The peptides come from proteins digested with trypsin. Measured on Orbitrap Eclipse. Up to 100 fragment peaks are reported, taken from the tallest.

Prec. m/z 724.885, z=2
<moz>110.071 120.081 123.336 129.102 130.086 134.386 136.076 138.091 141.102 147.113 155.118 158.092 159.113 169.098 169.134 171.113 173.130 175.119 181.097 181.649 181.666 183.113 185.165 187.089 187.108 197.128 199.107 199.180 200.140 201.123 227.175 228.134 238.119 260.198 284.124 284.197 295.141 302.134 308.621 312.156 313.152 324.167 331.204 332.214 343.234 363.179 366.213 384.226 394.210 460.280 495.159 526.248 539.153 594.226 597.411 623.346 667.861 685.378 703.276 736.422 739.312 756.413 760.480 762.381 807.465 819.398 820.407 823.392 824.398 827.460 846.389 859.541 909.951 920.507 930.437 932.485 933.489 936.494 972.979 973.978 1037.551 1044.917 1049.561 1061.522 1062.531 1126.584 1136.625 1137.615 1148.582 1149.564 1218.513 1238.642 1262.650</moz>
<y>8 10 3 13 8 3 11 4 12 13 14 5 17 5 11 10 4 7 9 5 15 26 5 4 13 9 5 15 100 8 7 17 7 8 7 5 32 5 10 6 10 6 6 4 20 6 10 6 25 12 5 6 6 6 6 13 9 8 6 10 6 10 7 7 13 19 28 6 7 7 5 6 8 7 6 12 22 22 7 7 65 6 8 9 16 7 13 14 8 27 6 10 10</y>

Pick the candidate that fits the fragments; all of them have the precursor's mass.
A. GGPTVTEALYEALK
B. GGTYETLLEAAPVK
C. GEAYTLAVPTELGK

Answer: A, GGPTVTEALYEALK. Matched b and y ions: 11 for A, 3 for B and 1 for C.

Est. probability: 99%
Explained peaks:
- 129.102: y1-H2O
- 130.086: y1-NH3
- 136.076: imm Y
- 147.113: y1
- 260.198: y2
- 284.124: internal-TEA-H2O
- 295.141: b4-H2O
- 302.134: internal-TEA
- 313.152: b4
- 394.210: b5-H2O
- 460.280: y4
- 623.346: y5
- 667.861: y12^2
- 736.422: y6
- 807.465: y7
- 936.494: y8
- 1037.551: y9
- 1136.625: y10